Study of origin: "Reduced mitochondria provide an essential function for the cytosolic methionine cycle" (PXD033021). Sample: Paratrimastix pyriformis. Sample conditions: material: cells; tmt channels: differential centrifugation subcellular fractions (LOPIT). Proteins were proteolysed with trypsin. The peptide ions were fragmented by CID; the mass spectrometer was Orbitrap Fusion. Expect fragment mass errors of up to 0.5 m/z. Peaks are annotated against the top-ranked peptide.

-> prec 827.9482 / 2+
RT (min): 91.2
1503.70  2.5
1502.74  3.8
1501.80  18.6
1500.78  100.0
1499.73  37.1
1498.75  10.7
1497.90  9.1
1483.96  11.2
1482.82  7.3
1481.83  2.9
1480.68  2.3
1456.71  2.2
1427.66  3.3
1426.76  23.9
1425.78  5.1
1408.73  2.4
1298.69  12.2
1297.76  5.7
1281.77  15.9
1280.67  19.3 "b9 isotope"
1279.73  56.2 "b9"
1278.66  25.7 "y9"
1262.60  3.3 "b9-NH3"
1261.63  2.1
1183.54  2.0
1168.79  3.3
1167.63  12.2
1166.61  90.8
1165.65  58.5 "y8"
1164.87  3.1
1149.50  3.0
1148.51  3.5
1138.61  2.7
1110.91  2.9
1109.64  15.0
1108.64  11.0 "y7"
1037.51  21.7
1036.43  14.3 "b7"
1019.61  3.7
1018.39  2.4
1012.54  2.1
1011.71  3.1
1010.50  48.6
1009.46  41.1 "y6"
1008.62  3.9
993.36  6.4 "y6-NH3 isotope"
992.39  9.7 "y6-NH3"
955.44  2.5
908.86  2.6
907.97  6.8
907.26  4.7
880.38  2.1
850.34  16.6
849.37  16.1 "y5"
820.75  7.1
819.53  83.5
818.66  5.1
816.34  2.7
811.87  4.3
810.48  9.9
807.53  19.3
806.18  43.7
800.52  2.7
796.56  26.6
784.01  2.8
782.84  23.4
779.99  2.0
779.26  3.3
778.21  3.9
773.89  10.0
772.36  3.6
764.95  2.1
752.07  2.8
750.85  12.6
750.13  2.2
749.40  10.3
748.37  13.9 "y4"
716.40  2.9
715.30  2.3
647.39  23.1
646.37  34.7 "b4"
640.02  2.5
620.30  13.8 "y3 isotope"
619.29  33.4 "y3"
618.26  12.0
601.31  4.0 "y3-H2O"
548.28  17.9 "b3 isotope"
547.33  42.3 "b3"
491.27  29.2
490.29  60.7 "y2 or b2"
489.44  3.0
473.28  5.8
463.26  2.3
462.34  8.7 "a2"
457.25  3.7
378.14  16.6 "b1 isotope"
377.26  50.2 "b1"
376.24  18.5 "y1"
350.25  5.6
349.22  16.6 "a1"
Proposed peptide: (+229.16)-FLGVC(+57.02)TEENK(+229.16)
P(correct): 0.99
Monoisotopic mass: 1653.8802 Da; Error: +1.0 ppm; Matched intensity: 39%; Observed mass: 1653.882 Da; Residues the ladder does not order: E8-N9